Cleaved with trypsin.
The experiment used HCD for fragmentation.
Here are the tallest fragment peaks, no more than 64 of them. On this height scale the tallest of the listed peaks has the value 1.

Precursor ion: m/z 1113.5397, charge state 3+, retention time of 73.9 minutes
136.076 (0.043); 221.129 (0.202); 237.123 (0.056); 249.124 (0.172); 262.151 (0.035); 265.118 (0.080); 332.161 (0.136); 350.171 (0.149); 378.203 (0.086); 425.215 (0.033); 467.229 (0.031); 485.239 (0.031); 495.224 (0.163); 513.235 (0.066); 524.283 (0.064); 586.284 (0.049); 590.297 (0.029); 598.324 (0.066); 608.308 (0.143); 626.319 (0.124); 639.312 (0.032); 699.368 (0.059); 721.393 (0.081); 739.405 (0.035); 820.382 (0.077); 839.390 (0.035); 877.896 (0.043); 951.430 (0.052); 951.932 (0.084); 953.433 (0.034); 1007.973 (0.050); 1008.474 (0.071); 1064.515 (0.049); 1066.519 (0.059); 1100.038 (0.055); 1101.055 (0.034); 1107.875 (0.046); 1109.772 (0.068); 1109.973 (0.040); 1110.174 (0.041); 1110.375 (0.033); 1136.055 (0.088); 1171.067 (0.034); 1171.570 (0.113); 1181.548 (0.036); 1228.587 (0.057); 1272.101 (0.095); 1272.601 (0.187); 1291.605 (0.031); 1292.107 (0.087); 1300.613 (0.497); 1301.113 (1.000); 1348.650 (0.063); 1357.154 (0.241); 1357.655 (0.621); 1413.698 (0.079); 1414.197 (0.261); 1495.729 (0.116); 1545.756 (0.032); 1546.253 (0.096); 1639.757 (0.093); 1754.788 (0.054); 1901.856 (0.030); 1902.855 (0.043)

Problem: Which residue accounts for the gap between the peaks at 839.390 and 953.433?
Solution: The residue matching the gap of 114.043 is asparagine (N), residue mass 114.043.

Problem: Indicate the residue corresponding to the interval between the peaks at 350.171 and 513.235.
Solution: The separation is 163.064, consistent with tyrosine (Y) at residue mass 163.063.

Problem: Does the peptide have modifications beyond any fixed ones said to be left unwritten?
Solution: Yes, as follows: deamidation on N16.

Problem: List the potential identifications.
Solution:
1. TFTYLLGSDAAALLFN(+0.98)SKNEDLNAEDVYSR (prob. 98%)

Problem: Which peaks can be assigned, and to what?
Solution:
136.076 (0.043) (immonium Y); 221.129 (0.202) (a(2)); 237.123 (0.056) (internal-TY-CO); 249.124 (0.172) (b(2)); 262.151 (0.035) (y(2)); 265.118 (0.080) (internal-TY); 332.161 (0.136) (b(3)-H2O); 350.171 (0.149) (b(3)); 378.203 (0.086) (internal-TYL); 425.215 (0.033) (y(3)); 467.229 (0.031) (unknown); 485.239 (0.031) (a(4)); 495.224 (0.163) (b(4)-H2O); 513.235 (0.066) (b(4)); 524.283 (0.064) (y(4)); 586.284 (0.049) (unknown); 590.297 (0.029) (unknown); 598.324 (0.066) (a(5)); 608.308 (0.143) (b(5)-H2O); 626.319 (0.124) (b(5)); 639.312 (0.032) (y(5)); 699.368 (0.059) (unknown); 721.393 (0.081) (b(6)-H2O); 739.405 (0.035) (b(6)); 820.382 (0.077) (y(14)^2); 839.390 (0.035) (y(7)); 877.896 (0.043) (y(15)^2); 951.430 (0.052) (y(16)^2); 951.932 (0.084) (y(16)^2 iso1); 953.433 (0.034) (y(8)); 1007.973 (0.050) (y(17)^2); 1008.474 (0.071) (y(17)^2 iso1); 1064.515 (0.049) (y(18)^2); 1066.519 (0.059) (y(9)); 1100.038 (0.055) (y(19)^2); 1101.055 (0.034) (unknown); 1107.875 (0.046) (p-NH3^3); 1109.772 (0.068) (unknown); 1109.973 (0.040) (unknown); 1110.174 (0.041) (unknown); 1110.375 (0.033) (unknown); 1136.055 (0.088) (unknown); 1171.067 (0.034) (y(21)^2); 1171.570 (0.113) (unknown); 1181.548 (0.036) (y(10)); 1228.587 (0.057) (y(22)^2); 1272.101 (0.095) (y(23)^2); 1272.601 (0.187) (y(23)^2 iso1); 1291.605 (0.031) (y(24)-H2O^2); 1292.107 (0.087) (y(24)-NH3^2); 1300.613 (0.497) (y(24)^2); 1301.113 (1.000) (y(24)^2 iso1); 1348.650 (0.063) (y(25)-NH3^2); 1357.154 (0.241) (y(25)^2); 1357.655 (0.621) (y(25)^2 iso1); 1413.698 (0.079) (y(26)^2); 1414.197 (0.261) (unknown); 1495.729 (0.116) (unknown); 1545.756 (0.032) (y(28)^2); 1546.253 (0.096) (y(28)^2 iso1); 1639.757 (0.093) (y(14)); 1754.788 (0.054) (y(15)); 1901.856 (0.030) (y(16)); 1902.855 (0.043) (y(16) iso1)

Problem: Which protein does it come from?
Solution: Lanosterol 14-alpha demethylase (CYP51A1, Q16850), residues 110 to 139.

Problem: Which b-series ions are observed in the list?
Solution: b2, b3, b4, b5 and b6.

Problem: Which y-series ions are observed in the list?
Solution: y2, y3, y4, y5, y7, y8, y9, y10, y14, y15, y16, y17, y18, y19, y21, y22, y23, y24, y25, y26 and y28.